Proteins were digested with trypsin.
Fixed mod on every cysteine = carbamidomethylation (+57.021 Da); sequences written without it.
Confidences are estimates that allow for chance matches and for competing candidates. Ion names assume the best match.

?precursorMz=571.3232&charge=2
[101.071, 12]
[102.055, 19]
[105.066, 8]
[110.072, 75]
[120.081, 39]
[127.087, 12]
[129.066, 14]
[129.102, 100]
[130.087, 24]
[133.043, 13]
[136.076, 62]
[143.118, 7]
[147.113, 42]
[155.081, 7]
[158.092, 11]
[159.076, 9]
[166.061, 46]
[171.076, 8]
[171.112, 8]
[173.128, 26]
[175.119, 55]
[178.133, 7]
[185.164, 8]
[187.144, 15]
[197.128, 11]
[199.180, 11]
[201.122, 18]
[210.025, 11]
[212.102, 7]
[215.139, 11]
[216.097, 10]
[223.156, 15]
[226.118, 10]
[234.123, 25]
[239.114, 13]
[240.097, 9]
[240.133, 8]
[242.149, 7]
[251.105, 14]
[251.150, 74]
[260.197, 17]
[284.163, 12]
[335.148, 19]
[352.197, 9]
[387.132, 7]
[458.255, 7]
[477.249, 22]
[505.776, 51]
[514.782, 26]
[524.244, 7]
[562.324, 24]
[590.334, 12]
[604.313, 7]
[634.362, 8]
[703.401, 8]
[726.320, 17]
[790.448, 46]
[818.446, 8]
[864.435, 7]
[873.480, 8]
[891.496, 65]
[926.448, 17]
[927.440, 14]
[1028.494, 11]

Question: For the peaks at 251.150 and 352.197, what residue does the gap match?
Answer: Subtraction gives 101.047, which matches the residue mass of threonine (T) (101.048).

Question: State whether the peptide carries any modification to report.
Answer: Negative.

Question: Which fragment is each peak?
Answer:
m/z 110.072: H immonium
m/z 129.102: y1-H2O
m/z 130.087: y1-NH3
m/z 133.043: C(cam) immonium
m/z 147.113: y1
m/z 223.156: a2
m/z 251.150: b2
m/z 260.197: y2
m/z 352.197: b3
m/z 477.249: y4
m/z 505.776: y9-H2O(2+)
m/z 514.782: y9(2+)
m/z 590.334: y5
m/z 790.448: y7
m/z 864.435: b8-H2O
m/z 873.480: y8-H2O
m/z 891.496: y8

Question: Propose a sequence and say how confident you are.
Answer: IHTSLIGCIK
Confidence: 99%

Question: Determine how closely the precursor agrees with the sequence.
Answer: The error is -0.6 ppm relative to the theoretical m/z of 571.3235.

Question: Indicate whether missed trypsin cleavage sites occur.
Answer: The peptide contains none.

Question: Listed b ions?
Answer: b2 and b3.